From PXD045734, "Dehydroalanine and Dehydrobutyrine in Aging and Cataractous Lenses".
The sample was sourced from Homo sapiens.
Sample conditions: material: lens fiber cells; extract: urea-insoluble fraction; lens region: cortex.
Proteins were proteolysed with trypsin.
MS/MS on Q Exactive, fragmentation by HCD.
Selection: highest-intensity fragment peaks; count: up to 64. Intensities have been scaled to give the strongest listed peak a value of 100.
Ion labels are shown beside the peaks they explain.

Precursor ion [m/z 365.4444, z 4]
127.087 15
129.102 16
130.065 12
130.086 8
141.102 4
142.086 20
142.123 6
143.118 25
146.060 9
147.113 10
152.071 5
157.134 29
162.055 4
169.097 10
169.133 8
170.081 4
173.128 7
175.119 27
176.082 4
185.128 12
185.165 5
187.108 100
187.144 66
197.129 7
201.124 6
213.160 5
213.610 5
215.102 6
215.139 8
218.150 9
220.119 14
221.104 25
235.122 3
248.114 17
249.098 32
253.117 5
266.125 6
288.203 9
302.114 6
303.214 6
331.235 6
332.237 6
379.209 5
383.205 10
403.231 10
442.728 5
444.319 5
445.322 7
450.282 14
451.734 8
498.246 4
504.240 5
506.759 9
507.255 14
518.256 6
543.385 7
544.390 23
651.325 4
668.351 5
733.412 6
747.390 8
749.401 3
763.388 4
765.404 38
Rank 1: unidentified
Precursor neutral mass: 1457.748 Da